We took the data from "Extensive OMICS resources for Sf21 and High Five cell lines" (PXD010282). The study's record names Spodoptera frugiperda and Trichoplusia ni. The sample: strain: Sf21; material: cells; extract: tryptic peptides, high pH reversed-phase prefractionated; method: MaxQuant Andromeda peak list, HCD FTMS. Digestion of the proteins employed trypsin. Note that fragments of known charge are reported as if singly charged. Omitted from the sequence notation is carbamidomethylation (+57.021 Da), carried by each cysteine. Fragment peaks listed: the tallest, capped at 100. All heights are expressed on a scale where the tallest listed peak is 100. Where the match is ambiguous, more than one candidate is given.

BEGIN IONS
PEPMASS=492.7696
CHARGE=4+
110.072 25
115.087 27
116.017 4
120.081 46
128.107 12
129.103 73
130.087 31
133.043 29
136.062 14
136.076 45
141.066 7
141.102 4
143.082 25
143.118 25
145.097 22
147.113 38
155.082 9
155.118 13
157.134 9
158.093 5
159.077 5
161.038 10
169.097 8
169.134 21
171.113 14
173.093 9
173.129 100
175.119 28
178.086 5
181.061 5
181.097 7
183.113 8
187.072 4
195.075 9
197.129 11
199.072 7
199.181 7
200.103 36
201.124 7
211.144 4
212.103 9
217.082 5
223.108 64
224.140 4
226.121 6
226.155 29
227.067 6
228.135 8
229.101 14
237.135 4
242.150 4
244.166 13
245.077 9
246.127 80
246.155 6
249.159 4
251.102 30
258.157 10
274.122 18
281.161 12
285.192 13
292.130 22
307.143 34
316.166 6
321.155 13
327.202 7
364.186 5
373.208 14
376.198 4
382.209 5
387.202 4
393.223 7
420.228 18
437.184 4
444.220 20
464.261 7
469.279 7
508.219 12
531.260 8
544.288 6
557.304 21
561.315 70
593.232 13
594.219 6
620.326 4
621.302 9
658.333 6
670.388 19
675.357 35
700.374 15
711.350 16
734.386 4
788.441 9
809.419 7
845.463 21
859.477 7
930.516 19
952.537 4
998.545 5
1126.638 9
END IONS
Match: SIEDATPKPVAAYRPPGAK
How sure: 0.90
Lower-ranked matches: -
PTMs: none
Molecular formula: C88H142N24O27
Precursor error: +0.8 ppm
Bonds covered: 7 of 18
Measured neutral mass: 1967.049 Da
Residues the ladder does not order: S1-I2, E3-K8, P9-V10, Y13-R14, P15-A18
Fragment ions: a2 = 173.129 | y1-H2O = 129.103 | immonium Y = 136.076 | y1 = 147.113 | y1-NH3 = 130.087 | y9 = 930.516 | y7 = 788.441 | y11 = 1126.638 | b2-H2O = 183.113 | b2 = 201.124 | y5 = 469.279 | y8 = 859.477